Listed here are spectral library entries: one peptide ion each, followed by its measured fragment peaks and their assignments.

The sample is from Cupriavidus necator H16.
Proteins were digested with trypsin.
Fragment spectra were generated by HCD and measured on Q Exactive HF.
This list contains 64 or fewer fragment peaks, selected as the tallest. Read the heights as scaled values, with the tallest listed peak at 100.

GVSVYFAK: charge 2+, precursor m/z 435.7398
70.0659 10, 72.0816 41 "immonium V", 73.0292 1
74.0608 3, 84.0451 6, 84.0814 4 "immonium K-NH3"
86.0971 35, 87.0446 1, 87.0560 1
88.0400 2, 89.0604 2, 101.0715 3
102.0555 3, 110.0718 5, 115.0871 1
117.1027 1, 120.0811 10 "immonium F", 129.1025 100 "a2"
130.0865 4 "y1-NH3", 133.0863 1, 136.0759 15 "immonium Y"
143.1180 5, 147.1130 8 "y1", 157.0974 21 "b2"
157.1335 2, 159.0766 1, 159.1130 12 "internal-VS-CO"
171.1129 2, 173.1288 2, 175.1193 5
183.1493 1, 187.1079 6 "internal-VS", 187.1444 1
197.1287 1, 199.1809 2, 200.1399 3 "y2-H2O"
201.1236 1 "y2-NH3", 211.4677 2, 218.1502 11 "y2"
226.1188 3 "b3-H2O", 244.1287 2 "b3", 263.1398 1 "internal-VY"
283.1447 3 "internal-YF-CO", 297.1919 2, 305.1496 2
311.1391 3 "internal-YF", 319.1111 3, 350.1713 10 "internal-SVY"
365.2187 9 "y3", 382.1768 2 "internal-YFA", 385.2557 2
387.2033 2, 410.2079 1 "internal-VYF", 417.2208 2
426.7355 1 "prec-H2O++", 456.2920 2, 457.2967 2
469.2463 1, 497.2400 2 "internal-SVYF", 528.2826 15 "y4"
542.3054 1, 627.3535 2 "y5", 642.3752 1
714.3824 11 "y6"
ID confidence: near certain

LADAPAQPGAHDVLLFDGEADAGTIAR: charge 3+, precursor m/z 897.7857
185.1284 32 "b2", 186.1236 8, 187.0712 7 "internal-AD"
211.1441 5, 246.1559 5 "y2", 258.1085 12 "internal-ADA"
297.1556 40 "internal-PAQ", 300.1552 100 "b3", 343.1974 21 "a4"
363.1779 5 "internal-PGAH", 368.1926 5 "internal-APAQ", 371.1924 27 "b4"
437.2143 8, 460.2882 5 "y4", 468.2454 4 "b5"
478.2045 12 "internal-PGAHD", 493.7561 9, 517.3092 19 "y5"
522.2673 4 "internal-PAQPGA", 529.2754 5, 550.2988 10
577.2720 15 "internal-PGAHDV", 588.3464 51 "y6", 622.3076 11 "b13++"
659.3249 5 "y13-H2O++", 667.3400 12 "b7", 678.8491 7 "b14++"
681.3463 4, 690.3575 19, 703.3731 32 "y7"
774.4141 44 "y8", 803.4424 16, 873.4210 13
903.4512 13 "y9", 950.5106 5, 960.4751 82 "y10"
986.5055 16, 1003.9998 7 "y20-H2O++", 1013.0054 66 "y20++"
1059.4769 9, 1065.5366 14, 1068.5266 19 "y21-NH3++"
1075.5011 71 "y11", 1099.5902 14, 1112.5527 7 "y22++"
1152.0768 7 "y23-H2O++", 1161.0801 83 "y23++", 1172.5699 6
1196.5980 11 "y24++", 1222.5699 80 "y12", 1243.6099 8 "b13"
1246.6454 4, 1254.1129 16 "y25++", 1289.6343 6 "y26++"
1335.6545 35 "y13", 1356.6913 12 "b14", 1361.6858 12
1448.7384 24 "y14", 1469.7766 8 "b15", 1547.7968 12 "y15"
1662.8356 10 "y16", 1733.8134 4, 1799.8959 7 "y17"
2025.0066 10 "y20"
ID confidence: near certain

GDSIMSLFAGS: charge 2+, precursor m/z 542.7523
84.0449 6, 86.0970 100 "immonium L/I", 88.0398 7 "y1-H2O"
89.0602 7, 101.0713 8 "internal-AG-CO", 102.0554 10
104.0532 15 "immonium M", 106.0502 66 "y1", 110.0717 7
120.0809 67 "immonium F", 127.0503 10, 129.0660 14 "internal-AG"
129.1023 5, 133.0860 4, 136.0755 5
145.0607 54 "a2", 155.1177 6, 163.0713 58 "y2"
173.0558 14 "b2", 173.1285 25 "internal-SI-CO", 191.1180 17 "internal-FA-CO"
201.1235 30 "internal-SI", 216.0980 36 "y3-H2O", 219.1129 33 "internal-FA"
233.1648 13 "internal-LF-CO", 234.1084 18 "y3", 242.0770 16 "b3-H2O"
260.0878 30 "b3", 261.1599 17 "internal-LF", 276.1343 10 "internal-FAG"
298.1036 6, 303.1702 7, 304.0958 5
309.1554 7, 314.1533 16 "internal-SIM-H2O", 327.1662 34
330.1819 6 "internal-SLF-H2O", 332.1637 14 "internal-SIM", 332.1964 8 "internal-LFA"
345.1764 11 "a4", 348.1916 31 "internal-SLF", 355.1609 24 "b4-H2O"
363.1659 13 "y4-H2O", 373.1177 9, 373.1711 12 "b4"
381.1767 20 "y4", 391.1285 7, 401.2180 9
419.2285 17 "internal-SLFA", 424.1813 5, 442.1922 5
451.2368 6, 458.2067 5, 458.2401 4
476.2196 6, 476.2499 6 "y5-H2O", 479.2313 5 "internal-MSLF"
494.2614 5 "y5", 537.2666 5, 550.2678 4
563.2844 6 "y6-H2O", 581.2904 5 "y6", 686.3174 5 "b7-H2O"
694.3234 6 "y7-H2O"
ID confidence: near certain

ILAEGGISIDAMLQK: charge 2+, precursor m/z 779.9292
110.0717 8, 120.0810 20, 129.1023 8 "y1-H2O"
130.0862 7 "y1-NH3", 143.1181 5, 147.1129 13 "y1"
157.1336 7 "internal-LA-CO", 173.0924 13 "internal-AE-CO", 175.1193 6
185.1287 10 "internal-LA", 189.0692 28, 199.1808 100 "a2"
201.0873 17 "internal-AE", 227.1755 93 "b2", 242.1503 5 "internal-LQ"
257.1609 7 "y2-H2O", 258.1095 8 "internal-AEG", 258.1448 6 "y2-NH3"
260.1971 8, 275.1719 10 "y2", 284.1969 6
298.2127 31 "b3", 302.1533 43, 311.1717 6
314.1711 10 "internal-LAE", 315.1300 9 "internal-AEGG", 357.1772 5 "internal-EGGI"
387.2424 7, 388.2301 9, 388.2556 13 "y3"
399.2632 6 "a4", 400.2197 12, 427.2551 7 "b4"
428.2135 11, 459.2679 8, 513.3040 9 "a6"
519.2971 14 "y4", 541.2979 13 "b6", 590.3330 22 "y5"
591.8149 5, 606.3372 7, 610.3198 5
653.3149 4, 705.3608 28 "y6", 721.3638 7
740.3451 13, 818.4439 17 "y7", 853.4302 11
905.4777 71 "y8", 938.4669 7, 954.4781 11
1018.5607 13 "y9", 1029.5078 5, 1055.5261 15
1075.5824 22 "y10", 1132.6041 65 "y11", 1142.5587 30
1182.6219 15, 1243.6346 5 "y12-H2O", 1244.6289 5 "y12-NH3"
1255.6409 9, 1256.6478 11, 1261.6475 31 "y12"
1332.6821 52 "y13"
ID confidence: near certain

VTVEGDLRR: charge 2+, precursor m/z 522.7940
73.0474 10, 76.5487 5, 86.0970 26 "immonium L/I"
87.0445 6, 91.0579 20, 106.9047 7
108.0444 6, 108.9047 8, 110.0717 7
112.0876 14 "immonium R-NH3", 120.0809 6, 128.1071 7
129.1023 9, 136.0755 6, 149.0451 33
150.0439 8, 151.0420 9, 167.0557 53
168.0549 23, 169.0520 21, 173.1287 36 "a2"
175.1192 39 "y1", 183.1132 10 "b2-H2O", 191.2295 5
201.1236 43 "b2", 209.8338 13, 209.8457 61
222.0833 5, 222.6559 32, 223.0635 11
239.0944 6, 281.0513 8, 282.0515 9
282.1812 23 "b3-H2O", 283.0490 27, 288.2034 6
299.0620 63, 300.0625 82, 301.0588 100
303.0555 20, 304.1928 19, 308.6808 36 "y5++"
346.9735 23, 361.0267 20, 362.0250 17
377.6951 5, 417.0349 19, 418.0338 38
418.9966 14, 422.7353 32 "y7++", 444.3036 28 "y3"
464.7842 8, 473.2585 44 "y8++", 482.7931 23
496.7816 5, 500.8026 25, 508.8279 5
513.7875 32 "prec-H2O++", 599.3242 6 "y5-NH3", 616.3535 6 "y5"
728.3704 10 "y6-NH3", 745.3970 8 "y6", 827.4380 20 "y7-NH3"
870.4669 6 "b8"
ID confidence: near certain